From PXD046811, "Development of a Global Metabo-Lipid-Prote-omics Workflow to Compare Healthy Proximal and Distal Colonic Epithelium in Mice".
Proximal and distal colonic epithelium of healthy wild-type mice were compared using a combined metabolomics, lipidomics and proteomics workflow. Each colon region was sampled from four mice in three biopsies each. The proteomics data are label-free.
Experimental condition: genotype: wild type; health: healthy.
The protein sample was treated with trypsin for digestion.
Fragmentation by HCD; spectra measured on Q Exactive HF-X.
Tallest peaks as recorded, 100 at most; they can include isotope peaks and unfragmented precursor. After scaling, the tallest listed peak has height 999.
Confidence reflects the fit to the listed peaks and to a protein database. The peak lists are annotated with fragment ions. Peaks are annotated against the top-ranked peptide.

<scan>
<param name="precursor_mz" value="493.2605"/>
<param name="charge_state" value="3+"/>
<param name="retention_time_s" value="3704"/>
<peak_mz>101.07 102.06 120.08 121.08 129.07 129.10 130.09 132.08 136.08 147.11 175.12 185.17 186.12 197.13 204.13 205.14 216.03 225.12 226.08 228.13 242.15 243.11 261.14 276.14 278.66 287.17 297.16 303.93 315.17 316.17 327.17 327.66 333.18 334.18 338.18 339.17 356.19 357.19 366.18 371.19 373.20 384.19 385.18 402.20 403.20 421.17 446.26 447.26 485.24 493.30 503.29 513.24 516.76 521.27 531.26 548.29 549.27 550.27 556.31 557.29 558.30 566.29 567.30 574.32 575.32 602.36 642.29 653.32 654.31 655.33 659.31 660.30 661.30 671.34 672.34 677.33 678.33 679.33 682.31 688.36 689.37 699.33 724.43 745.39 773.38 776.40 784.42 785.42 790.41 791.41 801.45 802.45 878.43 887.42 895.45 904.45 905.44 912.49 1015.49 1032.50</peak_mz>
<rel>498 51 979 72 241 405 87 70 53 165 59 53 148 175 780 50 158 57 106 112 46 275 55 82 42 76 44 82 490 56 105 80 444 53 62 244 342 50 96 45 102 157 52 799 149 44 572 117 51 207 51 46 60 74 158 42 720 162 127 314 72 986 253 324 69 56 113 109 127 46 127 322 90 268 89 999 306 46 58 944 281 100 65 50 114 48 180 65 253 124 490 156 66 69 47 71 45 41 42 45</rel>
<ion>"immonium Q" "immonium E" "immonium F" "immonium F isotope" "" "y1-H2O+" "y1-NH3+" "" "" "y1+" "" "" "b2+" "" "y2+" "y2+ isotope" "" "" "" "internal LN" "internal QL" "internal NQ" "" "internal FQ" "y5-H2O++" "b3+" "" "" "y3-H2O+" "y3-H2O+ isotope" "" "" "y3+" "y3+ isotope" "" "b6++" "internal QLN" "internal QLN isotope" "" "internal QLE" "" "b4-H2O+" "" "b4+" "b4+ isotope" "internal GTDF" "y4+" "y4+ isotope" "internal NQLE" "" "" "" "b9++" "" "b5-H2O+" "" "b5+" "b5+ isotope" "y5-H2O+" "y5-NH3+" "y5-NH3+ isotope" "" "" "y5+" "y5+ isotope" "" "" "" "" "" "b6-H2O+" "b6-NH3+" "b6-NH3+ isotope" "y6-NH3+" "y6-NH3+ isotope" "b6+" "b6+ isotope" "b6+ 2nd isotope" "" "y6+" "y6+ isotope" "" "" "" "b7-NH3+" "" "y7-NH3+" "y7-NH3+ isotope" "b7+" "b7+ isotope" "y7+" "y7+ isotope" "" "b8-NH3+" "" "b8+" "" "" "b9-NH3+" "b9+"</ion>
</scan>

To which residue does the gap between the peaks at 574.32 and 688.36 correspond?
gap=114.04; residue=asparagine (N); residue mass=114.04

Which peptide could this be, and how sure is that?
1) KGTDFQLNQLEGK (confidence 99%)

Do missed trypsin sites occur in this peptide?
missed=1; after K1.

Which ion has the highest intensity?
The peak at m/z 677.33 is the ion b6+, which here means the first 6 residues (KGTDFQ), charge 1+.

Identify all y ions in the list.
y1, y2, y3, y4, y5, y6 and y7.

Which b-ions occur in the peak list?
b2, b3, b4, b5, b6, b7, b8 and b9.